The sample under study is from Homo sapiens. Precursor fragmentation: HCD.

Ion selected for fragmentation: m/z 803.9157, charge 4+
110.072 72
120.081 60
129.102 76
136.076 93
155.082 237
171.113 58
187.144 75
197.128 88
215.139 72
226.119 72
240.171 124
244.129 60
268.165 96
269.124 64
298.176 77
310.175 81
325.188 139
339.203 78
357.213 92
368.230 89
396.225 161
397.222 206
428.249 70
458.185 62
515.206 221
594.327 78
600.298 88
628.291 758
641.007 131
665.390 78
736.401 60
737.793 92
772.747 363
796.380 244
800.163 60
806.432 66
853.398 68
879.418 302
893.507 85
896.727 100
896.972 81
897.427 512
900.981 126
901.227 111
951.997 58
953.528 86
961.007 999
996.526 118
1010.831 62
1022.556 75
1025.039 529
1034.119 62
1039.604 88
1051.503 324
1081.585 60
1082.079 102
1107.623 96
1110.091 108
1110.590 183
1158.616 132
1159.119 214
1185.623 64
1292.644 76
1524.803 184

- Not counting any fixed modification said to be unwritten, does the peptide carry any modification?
  Yes. Reportable: acetylation on the N-terminus.

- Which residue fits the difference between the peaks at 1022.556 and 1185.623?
  A gap of 163.067 fits tyrosine (Y), residue mass 163.063.

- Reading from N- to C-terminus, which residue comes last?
  The residue is asparagine (N).

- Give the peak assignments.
  665.390 y5
893.507 y7
1022.556 y8
1185.623 y9
1524.803 y12
961.007 y16++
641.007 y16+++
996.526 y17++
1025.039 y18++
1081.585 y19++
1110.091 y20++
1158.616 y21++
772.747 y21+++
806.432 y22+++
458.185 b3
515.206 b4
628.291 b5
796.380 b7
897.427 b8
1051.503 b10
1292.644 b13
244.129 y2-NH3
951.997 y16-H2O++
879.418 b8-H2O
600.298 a5
155.082 internal PG
171.113 internal GI
226.119 internal GAP
268.165 internal GIP
269.124 internal PGN
325.188 internal PGIG
339.203 internal GIPA
357.213 internal EVK
396.225 internal PGIGA
397.222 internal PGNK
110.072 immonium H
120.081 immonium F
136.076 immonium Y
1082.079 y19++ isotope
1110.590 y20++ isotope
1159.119 y21++ isotope

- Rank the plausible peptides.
  [+42.0106]-MFHGIPATPGIGAPGNKPELYEEVKLYKN
ID confidence: 99%

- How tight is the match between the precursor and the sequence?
  Error -1.2 ppm vs. calculated m/z 803.9167.

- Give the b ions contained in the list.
  b3, b4, b5, b7, b8, b10 and b13.

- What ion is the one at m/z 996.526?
  The signal at m/z 996.526 corresponds to y17++, namely the last 17 residues (APGNKPELYEEVKLYKN), charge 2+.

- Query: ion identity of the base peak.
  Ion: y16++. m/z: 961.007. Corresponds to the last 16 residues (PGNKPELYEEVKLYKN), charge 2+.